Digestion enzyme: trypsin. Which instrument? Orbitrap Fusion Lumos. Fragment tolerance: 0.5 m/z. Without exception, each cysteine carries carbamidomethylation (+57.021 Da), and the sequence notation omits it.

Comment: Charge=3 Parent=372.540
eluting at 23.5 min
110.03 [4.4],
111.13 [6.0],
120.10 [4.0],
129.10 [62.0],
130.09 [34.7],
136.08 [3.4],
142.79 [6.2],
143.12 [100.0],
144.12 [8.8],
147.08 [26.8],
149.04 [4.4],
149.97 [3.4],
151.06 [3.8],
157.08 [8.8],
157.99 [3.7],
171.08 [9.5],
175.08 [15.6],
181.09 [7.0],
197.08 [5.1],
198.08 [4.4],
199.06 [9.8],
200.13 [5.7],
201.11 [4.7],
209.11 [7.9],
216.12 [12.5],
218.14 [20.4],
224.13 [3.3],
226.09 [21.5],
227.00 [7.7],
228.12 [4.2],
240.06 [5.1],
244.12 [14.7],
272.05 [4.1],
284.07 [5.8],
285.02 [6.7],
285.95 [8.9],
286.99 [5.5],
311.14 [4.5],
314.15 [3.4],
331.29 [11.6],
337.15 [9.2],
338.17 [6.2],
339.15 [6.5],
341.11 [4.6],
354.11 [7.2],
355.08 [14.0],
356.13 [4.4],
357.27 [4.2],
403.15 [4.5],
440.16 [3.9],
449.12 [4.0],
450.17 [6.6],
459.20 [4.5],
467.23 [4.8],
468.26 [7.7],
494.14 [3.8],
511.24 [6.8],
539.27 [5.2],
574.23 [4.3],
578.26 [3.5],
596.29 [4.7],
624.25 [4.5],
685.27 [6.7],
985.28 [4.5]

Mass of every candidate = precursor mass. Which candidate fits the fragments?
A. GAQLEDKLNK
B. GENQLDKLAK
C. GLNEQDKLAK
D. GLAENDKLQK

C. Matched fragment ions of the b and y series: 3 for A, 7 for B, 9 for C and 2 for D.

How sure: almost certain
Ions assigned:
mz,ion
129.10,y1-H2O
143.12,a2
147.08,y1
171.08,b2
218.14,y2
314.15,y3-NH3
331.29,y3
574.23,y5